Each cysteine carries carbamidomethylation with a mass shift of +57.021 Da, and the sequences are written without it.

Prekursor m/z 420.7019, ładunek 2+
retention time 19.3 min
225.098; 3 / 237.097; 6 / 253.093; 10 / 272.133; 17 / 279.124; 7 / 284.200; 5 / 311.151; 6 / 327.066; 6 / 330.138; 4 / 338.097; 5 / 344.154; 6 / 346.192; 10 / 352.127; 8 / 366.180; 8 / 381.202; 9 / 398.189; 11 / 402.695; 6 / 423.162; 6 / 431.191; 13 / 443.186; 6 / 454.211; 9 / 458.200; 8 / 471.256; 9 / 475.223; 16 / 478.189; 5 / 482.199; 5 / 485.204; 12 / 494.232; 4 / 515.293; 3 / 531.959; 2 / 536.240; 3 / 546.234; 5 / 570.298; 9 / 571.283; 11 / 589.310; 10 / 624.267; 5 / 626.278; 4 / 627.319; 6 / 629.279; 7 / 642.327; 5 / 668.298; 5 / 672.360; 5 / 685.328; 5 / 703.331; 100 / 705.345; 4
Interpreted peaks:
475.223 → y4
703.331 → y6
253.093 → b2
366.180 → b3
272.133 → y2-NH3
458.200 → y4-NH3
570.298 → y5-H2O
571.283 → y5-NH3
685.328 → y6-H2O
225.098 → a2
Putative peptide: HDIEGNR, fair

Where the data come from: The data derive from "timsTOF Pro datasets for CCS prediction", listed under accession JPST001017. The sample is from Escherichia coli. The sample: run type: fraction series; extract: tryptic digest, SCX StageTip fractionation; fraction: SCX fraction 1. The protease used was trypsin. Measured on timsTOF Pro.